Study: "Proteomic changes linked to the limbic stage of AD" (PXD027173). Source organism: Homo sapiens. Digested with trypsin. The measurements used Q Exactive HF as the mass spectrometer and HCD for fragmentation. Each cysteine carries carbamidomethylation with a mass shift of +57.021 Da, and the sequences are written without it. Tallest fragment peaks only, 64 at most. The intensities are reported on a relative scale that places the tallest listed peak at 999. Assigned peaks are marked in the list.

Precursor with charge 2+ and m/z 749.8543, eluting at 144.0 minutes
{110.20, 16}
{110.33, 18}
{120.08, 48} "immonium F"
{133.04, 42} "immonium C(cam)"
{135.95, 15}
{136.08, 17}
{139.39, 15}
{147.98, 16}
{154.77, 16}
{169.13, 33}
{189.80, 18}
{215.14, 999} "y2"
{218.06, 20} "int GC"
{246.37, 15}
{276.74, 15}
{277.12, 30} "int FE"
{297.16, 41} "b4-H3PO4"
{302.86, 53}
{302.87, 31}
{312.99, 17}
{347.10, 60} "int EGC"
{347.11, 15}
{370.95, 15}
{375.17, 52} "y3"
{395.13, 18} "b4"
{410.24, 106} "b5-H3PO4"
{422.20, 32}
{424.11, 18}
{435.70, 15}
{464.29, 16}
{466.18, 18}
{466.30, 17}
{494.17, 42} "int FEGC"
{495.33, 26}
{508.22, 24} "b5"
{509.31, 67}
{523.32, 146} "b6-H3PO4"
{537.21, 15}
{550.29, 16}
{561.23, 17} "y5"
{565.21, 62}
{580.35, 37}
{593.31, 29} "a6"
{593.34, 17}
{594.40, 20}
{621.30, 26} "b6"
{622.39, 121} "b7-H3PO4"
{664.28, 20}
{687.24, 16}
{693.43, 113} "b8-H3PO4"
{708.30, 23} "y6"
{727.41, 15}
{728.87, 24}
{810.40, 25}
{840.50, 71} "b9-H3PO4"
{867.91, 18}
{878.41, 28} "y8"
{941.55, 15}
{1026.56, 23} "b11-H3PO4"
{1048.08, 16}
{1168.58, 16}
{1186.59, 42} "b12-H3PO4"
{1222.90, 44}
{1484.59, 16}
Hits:
1. LGGS[Phospho]LIVAFEGCPV [0.99]
Formula: C64H104N15O22PS | Precursor error: +0.1 ppm | Share of listed intensity explained: 70% | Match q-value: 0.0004 | Protein match: Destrin (DSTN, P60981) | Organism: Homo sapiens | Precursor neutral mass: 1497.694 Da